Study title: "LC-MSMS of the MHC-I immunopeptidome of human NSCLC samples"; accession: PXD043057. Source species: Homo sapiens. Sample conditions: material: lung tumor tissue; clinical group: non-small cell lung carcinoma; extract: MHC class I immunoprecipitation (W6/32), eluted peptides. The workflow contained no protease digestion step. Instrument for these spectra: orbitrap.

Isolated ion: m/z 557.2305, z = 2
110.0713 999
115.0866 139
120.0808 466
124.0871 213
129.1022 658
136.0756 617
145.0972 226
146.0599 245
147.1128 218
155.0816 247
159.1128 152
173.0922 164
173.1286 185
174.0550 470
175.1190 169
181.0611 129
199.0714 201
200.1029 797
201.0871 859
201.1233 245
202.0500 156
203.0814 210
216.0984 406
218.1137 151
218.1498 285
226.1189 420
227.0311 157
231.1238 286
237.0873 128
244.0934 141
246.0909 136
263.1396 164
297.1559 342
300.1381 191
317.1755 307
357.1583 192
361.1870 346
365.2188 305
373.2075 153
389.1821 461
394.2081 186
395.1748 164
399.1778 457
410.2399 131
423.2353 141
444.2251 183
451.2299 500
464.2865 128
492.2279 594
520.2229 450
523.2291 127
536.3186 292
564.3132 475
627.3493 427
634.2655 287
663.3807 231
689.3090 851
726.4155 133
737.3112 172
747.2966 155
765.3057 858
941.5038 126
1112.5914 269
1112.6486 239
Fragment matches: imm(Y) at 136.0756; y2-18 at 200.1029; y2-17 at 201.0871; y2 at 218.1137; b3 at 300.1381; b4 at 357.1583; a5 at 492.2279; b5 at 520.2229; a8 at 737.3112; b8-18 at 747.2966; b8 at 765.3057
Leading candidate: MPAGYMGGMQA
Confidence in the match: 0.99
Molecular formula: C46H72N12O14S3; Explained intensity: 25%; Backbone bonds with an ion: 5 of 10; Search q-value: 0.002; Precursor neutral mass: 1112.446 Da; Residues the ladder does not order: M1-A3, M6-G8, Q10-A11
Another precursor seems to contribute: ATNTVYVFAK/2 at m/z 557.30, with y1 at 147.1128; b2 at 173.0922; y2 at 218.1498; y3 at 365.2188; y4 at 464.2865; y5 at 627.3493; y6 at 726.4155; y8 at 941.5038